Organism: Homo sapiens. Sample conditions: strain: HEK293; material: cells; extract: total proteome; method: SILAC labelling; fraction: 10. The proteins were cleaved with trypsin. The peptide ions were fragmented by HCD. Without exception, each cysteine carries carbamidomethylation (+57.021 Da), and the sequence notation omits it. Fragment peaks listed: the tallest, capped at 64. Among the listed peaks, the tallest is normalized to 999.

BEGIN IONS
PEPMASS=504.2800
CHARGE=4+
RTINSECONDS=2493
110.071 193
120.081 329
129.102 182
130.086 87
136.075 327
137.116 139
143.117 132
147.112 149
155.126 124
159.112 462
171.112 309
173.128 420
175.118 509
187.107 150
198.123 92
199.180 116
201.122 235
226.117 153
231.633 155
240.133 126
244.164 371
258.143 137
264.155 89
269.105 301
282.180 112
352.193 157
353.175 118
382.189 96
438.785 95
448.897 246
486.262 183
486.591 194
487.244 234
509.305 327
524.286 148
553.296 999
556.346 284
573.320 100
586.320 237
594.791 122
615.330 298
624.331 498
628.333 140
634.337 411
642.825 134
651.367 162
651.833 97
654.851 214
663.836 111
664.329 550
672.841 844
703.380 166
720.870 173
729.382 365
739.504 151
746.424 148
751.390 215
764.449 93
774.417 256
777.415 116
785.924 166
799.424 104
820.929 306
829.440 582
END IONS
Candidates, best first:
* LGSVSLIPLRGSENEMRR | 0.90
Molecular formula: C84H148N28O27S; Matched intensity: 56%; Bond coverage: 10 of 17; Protein match: Arf-GAP with Rho-GAP domain, ANK repeat and PH domain-containing protein 1 (ARAP1, Q96P48); Protein positions: 1417-1434
Marked peaks: y1 (175.118), y3^2+ (231.633), y5^2+ (353.175), y11^2+ (672.841), y11^3+ (448.897), y12^2+ (729.382), y12^3+ (486.591), y13^2+ (785.924), y13^3+ (524.286), y14^2+ (829.440), y14^3+ (553.296), y15^3+ (586.320), y16^3+ (615.330), y17^3+ (634.337), b2 (171.112), b3 (258.143), y11-18^2+ (663.836), y11-17^2+ (664.329), y12-17^2+ (720.870), y13-17^2+ (777.415), y14-17^2+ (820.929), b3-18 (240.133), a2 (143.117), internal SV-28 (159.112), internal SL-28 (173.128), internal SV (187.107), internal SL (201.122)